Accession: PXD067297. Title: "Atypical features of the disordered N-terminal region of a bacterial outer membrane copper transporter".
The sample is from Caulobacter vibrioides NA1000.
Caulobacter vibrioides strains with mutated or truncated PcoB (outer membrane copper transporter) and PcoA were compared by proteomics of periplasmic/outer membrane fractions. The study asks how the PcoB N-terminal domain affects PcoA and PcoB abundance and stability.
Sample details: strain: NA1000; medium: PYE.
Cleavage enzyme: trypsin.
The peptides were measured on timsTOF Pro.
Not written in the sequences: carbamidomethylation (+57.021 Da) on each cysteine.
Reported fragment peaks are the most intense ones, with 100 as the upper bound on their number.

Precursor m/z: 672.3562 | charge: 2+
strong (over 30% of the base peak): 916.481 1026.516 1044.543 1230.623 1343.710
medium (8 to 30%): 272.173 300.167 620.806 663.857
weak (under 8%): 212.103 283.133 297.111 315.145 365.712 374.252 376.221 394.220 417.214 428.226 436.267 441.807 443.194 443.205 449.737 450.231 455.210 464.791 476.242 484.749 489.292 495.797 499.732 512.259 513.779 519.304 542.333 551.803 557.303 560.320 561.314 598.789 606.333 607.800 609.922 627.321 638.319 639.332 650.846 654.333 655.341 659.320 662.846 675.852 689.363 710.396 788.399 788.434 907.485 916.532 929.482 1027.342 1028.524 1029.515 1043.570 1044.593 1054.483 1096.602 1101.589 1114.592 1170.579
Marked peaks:
mz,ion
272.17,a2
300.17,b2
315.15,internal WQ
374.25,y3
428.23,b3
443.21,internal WQQ
449.74,y8-H2O^2+
450.23,y8-NH3^2+
513.78,y9-H2O^2+
560.32,y5
638.32,b5-NH3
689.36,y6
788.43,y7
916.48,y8
1026.52,y9-H2O
1044.54,y9
1230.62,y10
1343.71,precursor
Candidates:
1. IWQQVEADKAR - 99%
Mods: none | Molecular formula: C59H94N18O18 | Bonds covered: 7 of 10 | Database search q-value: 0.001 | Source protein: Trigger factor (tig, B8GX17) | Residues: 320-330 | Observed mass: 1342.698 Da